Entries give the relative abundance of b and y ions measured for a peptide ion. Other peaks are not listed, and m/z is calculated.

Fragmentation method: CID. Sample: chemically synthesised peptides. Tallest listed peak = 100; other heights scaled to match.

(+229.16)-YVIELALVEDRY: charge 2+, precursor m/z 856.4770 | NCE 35
(338.18, 55) y2
(393.23, 58) b1
(397.71, 2) y6^2+
(453.21, 41) y3
(489.77, 3) y8^2+
(492.30, 63) b2
(582.25, 13) y4
(605.39, 39) b3
(610.83, 4) y10^2+
(660.36, 5) y11^2+
(681.32, 22) y5
(734.43, 97) b4
(765.94, 91) b11^2+
(794.40, 29) y6
(865.44, 26) y7
(918.55, 100) b6
(978.53, 65) y8
(1031.63, 73) b7
(1107.57, 55) y9
(1130.70, 38) b8
(1220.65, 76) y10
(1259.74, 29) b9
(1319.72, 67) y11
(1374.77, 43) b10

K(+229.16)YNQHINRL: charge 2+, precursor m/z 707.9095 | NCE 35
(402.25, 11) y3
(450.75, 29) b5^2+
(507.29, 32) b6^2+
(515.33, 14) y4
(521.33, 11) b2
(564.31, 18) b7^2+
(635.37, 14) b3
(642.36, 100) b8^2+
(652.39, 39) y5
(763.43, 36) b4
(780.45, 7) y6
(894.49, 14) y7
(900.49, 21) b5
(1013.57, 11) b6
(1127.62, 11) b7

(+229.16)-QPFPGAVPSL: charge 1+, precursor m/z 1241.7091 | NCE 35
(358.23, 3) b1
(602.35, 17) b3
(640.37, 9) y7
(756.42, 6) b5
(827.46, 42) b6
(884.49, 16) y9
(926.53, 100) b7
(1023.58, 1) b8
(1110.61, 6) b9